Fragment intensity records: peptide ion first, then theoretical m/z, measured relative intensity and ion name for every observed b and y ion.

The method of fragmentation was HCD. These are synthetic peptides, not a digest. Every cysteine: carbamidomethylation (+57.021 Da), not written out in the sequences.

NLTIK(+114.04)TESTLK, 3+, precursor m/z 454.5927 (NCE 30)
[1033.59,50] [y(8)]
[920.50,669] [y(7)]
[678.37,999] [y(6)]
[624.36,130] [y(10)^2+]
[608.33,60] [b(10)^2+]
[577.32,380] [y(5)]
[567.82,210] [y(9)^2+]
[517.30,300] [y(8)^2+]
[460.76,390] [y(7)^2+]
[448.28,519] [y(4)]
[393.23,60] [b(6)^2+]
[361.24,110] [y(3)]
[329.18,80] [b(3)]
[260.20,130] [y(2)]
[228.13,410] [b(2)]
[147.11,549] [y(1)]

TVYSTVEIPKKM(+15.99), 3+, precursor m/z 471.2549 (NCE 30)
[961.54,110] [y(8)]
[860.49,170] [y(7)]
[761.42,370] [y(6)]
[655.85,30] [y(11)^2+]
[632.38,270] [y(5)]
[606.32,519] [y(10)^2+]
[524.79,230] [y(9)^2+]
[519.30,999] [y(4)]
[481.27,280] [y(8)^2+]
[430.75,100] [y(7)^2+]
[422.24,50] [y(3)]
[364.19,30] [b(3)]
[316.69,20] [y(5)^2+]
[294.15,130] [y(2)]
[260.15,70] [y(4)^2+]
[201.12,539] [b(2)]
[166.05,70] [y(1)]

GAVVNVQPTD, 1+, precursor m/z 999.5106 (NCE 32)
[668.37,80] [b(7)]
[540.31,659] [b(6)]
[460.20,210] [y(4)]
[441.25,659] [b(5)]
[332.15,819] [y(3)]
[327.20,400] [b(4)]
[235.09,390] [y(2)]
[228.13,999] [b(3)]

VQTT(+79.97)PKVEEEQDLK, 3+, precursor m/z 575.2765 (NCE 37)
[1214.63,360] [y(10)]
[1117.57,160] [y(9)]
[989.48,639] [y(8)]
[890.41,719] [y(7)]
[761.37,340] [y(6)]
[735.34,120] [b(6)]
[632.33,260] [y(5)]
[607.82,430] [y(10)^2+]
[559.29,170] [y(9)^2+]
[503.28,180] [y(4)]
[375.22,260] [y(3)]
[260.20,999] [y(2)]
[228.13,280] [b(2)]
[147.11,809] [y(1)]

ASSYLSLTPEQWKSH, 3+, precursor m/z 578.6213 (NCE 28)
[1325.68,10] [y(11)]
[1212.60,90] [y(10)]
[1125.57,40] [y(9)]
[1012.48,190] [y(8)]
[911.44,719] [y(7)]
[831.91,80] [y(14)^2+]
[814.38,60] [y(6)]
[788.39,290] [y(13)^2+]
[744.88,190] [y(12)^2+]
[685.34,80] [y(5)]
[663.35,679] [y(11)^2+]
[606.80,999] [y(10)^2+]
[563.29,200] [y(9)^2+]
[557.28,120] [y(4)]
[522.26,60] [b(5)]
[506.75,549] [y(8)^2+]
[456.22,859] [y(7)^2+]
[409.17,70] [b(4)]
[407.70,20] [y(6)^2+]
[371.20,90] [y(3)]
[246.11,50] [b(3)]
[243.11,110] [y(2)]
[159.08,300] [b(2)]
[156.08,230] [y(1)]

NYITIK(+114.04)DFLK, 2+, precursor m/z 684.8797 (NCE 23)
[1222.65,80] [b(9)]
[1109.56,20] [b(8)]
[1091.65,579] [y(8)]
[978.56,999] [y(7)]
[962.49,30] [b(7)]
[877.51,210] [y(6)]
[847.47,60] [b(6)]
[764.43,280] [y(5)]
[627.86,180] [y(9)^2+]
[605.33,30] [b(5)]
[546.33,210] [y(8)^2+]
[522.29,100] [y(4)]
[492.25,120] [b(4)]
[489.78,20] [y(7)^2+]
[407.27,50] [y(3)]
[391.20,490] [b(3)]
[278.11,549] [b(2)]
[260.20,30] [y(2)]
[147.11,80] [y(1)]

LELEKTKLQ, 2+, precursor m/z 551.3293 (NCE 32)
[988.57,80] [y(8)]
[955.58,90] [b(8)]
[859.52,440] [y(7)]
[842.50,170] [b(7)]
[746.44,350] [y(6)]
[714.40,70] [b(6)]
[617.40,400] [y(5)]
[613.36,30] [b(5)]
[494.79,280] [y(8)^2+]
[489.30,270] [y(4)]
[485.26,50] [b(4)]
[478.29,20] [b(8)^2+]
[430.27,480] [y(7)^2+]
[421.75,30] [b(7)^2+]
[388.26,140] [y(3)]
[373.72,40] [y(6)^2+]
[356.22,110] [b(3)]
[309.20,40] [y(5)^2+]
[260.16,150] [y(2)]
[243.13,999] [b(2)]
[147.08,430] [y(1)]

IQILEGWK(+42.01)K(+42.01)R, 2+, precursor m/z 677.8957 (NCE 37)
[1241.70,30] [y(9)]
[1113.64,769] [y(8)]
[1000.56,729] [y(7)]
[887.47,599] [y(6)]
[758.43,669] [y(5)]
[701.41,90] [y(4)]
[515.33,120] [y(3)]
[355.23,220] [b(3)]
[345.22,80] [y(2)]
[242.15,999] [b(2)]
[175.12,130] [y(1)]

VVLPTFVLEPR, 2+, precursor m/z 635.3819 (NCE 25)
[1071.62,160] [y(9)]
[958.54,899] [y(8)]
[861.48,70] [y(7)]
[760.44,90] [y(6)]
[756.47,10] [b(7)]
[657.40,20] [b(6)]
[613.37,80] [y(5)]
[536.31,669] [y(9)^2+]
[514.30,80] [y(4)]
[479.77,999] [y(8)^2+]
[401.21,50] [y(3)]
[312.23,230] [b(3)]
[272.17,120] [y(2)]
[199.14,659] [b(2)]

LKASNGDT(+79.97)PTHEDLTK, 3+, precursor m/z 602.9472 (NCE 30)
[940.47,300] [y(8)]
[847.38,90] [y(15)^2+]
[783.33,999] [y(14)^2+]
[747.81,330] [y(13)^2+]
[742.37,230] [y(6)]
[704.29,230] [y(12)^2+]
[686.35,130] [b(7)]
[647.27,240] [y(11)^2+]
[605.31,120] [y(5)]
[561.25,80] [y(9)^2+]
[470.74,280] [y(8)^2+]
[371.69,110] [y(6)^2+]
[361.24,190] [y(3)]
[313.22,110] [b(3)]
[248.16,170] [y(2)]
[242.19,350] [b(2)]
[147.11,250] [y(1)]

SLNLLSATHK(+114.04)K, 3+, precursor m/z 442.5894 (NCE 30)
[898.51,509] [y(7)]
[785.43,999] [y(6)]
[699.40,70] [b(7)]
[698.39,220] [y(5)]
[628.37,50] [b(6)]
[627.36,200] [y(4)]
[619.86,40] [y(10)^2+]
[563.32,460] [y(9)^2+]
[526.31,160] [y(3)]
[506.30,170] [y(8)^2+]
[449.76,450] [y(7)^2+]
[428.25,30] [b(4)]
[393.22,330] [y(6)^2+]
[389.25,190] [y(2)]
[349.70,60] [y(5)^2+]
[315.17,130] [b(3)]
[314.18,90] [y(4)^2+]
[201.12,450] [b(2)]
[147.11,150] [y(1)]

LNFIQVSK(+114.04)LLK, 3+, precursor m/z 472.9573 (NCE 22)
[1157.67,20] [b(9)]
[1042.66,40] [y(8)]
[929.58,180] [y(7)]
[801.52,290] [y(6)]
[715.41,60] [b(6)]
[702.45,480] [y(5)]
[652.39,659] [y(10)^2+]
[635.88,30] [b(10)^2+]
[616.35,190] [b(5)]
[615.42,170] [y(4)]
[595.37,999] [y(9)^2+]
[579.34,20] [b(9)^2+]
[521.83,290] [y(8)^2+]
[488.29,160] [b(4)]
[465.29,200] [y(7)^2+]
[401.26,100] [y(6)^2+]
[375.20,240] [b(3)]
[373.28,90] [y(3)]
[351.73,120] [y(5)^2+]
[308.21,10] [y(4)^2+]
[260.20,110] [y(2)]
[228.13,450] [b(2)]
[147.11,170] [y(1)]

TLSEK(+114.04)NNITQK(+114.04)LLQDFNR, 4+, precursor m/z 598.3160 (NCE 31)
[1147.62,130] [y(8)]
[1014.52,50] [b(8)]
[980.52,40] [y(14)^2+]
[905.48,380] [y(7)]
[901.44,170] [b(7)]
[859.45,80] [y(13)^2+]
[802.43,100] [y(12)^2+]
[792.40,679] [y(6)]
[787.39,50] [b(6)]
[745.41,90] [y(11)^2+]
[743.39,50] [b(11)^2+]
[726.04,220] [y(16)^3+]
[688.87,639] [y(10)^2+]
[679.32,999] [y(5)]
[638.34,120] [y(9)^2+]
[574.31,200] [y(8)^2+]
[551.26,709] [y(4)]
[507.76,40] [b(8)^2+]
[451.22,60] [b(7)^2+]
[436.23,320] [y(3)]
[396.70,60] [y(6)^2+]
[340.16,30] [y(5)^2+]
[302.17,60] [b(3)]
[289.16,110] [y(2)]
[215.14,619] [b(2)]
[175.12,80] [y(1)]

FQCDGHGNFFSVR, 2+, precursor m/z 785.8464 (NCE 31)
[1396.57,20] [b(12)]
[1297.51,20] [b(11)]
[1295.56,649] [y(11)]
[1210.47,50] [b(10)]
[1135.53,320] [y(10)]
[1063.41,60] [b(9)]
[1020.50,529] [y(9)]
[963.48,300] [y(8)]
[916.34,60] [b(8)]
[826.42,999] [y(7)]
[802.29,60] [b(7)]
[769.40,190] [y(6)]
[745.27,190] [b(6)]
[712.31,150] [y(12)^2+]
[655.36,180] [y(5)]
[648.28,699] [y(11)^2+]
[608.21,30] [b(5)]
[568.27,90] [y(10)^2+]
[551.19,60] [b(4)]
[510.75,120] [y(9)^2+]
[508.29,210] [y(4)]
[482.24,150] [y(8)^2+]
[436.16,120] [b(3)]
[361.22,240] [y(3)]
[276.13,599] [b(2)]
[274.19,90] [y(2)]
[175.12,330] [y(1)]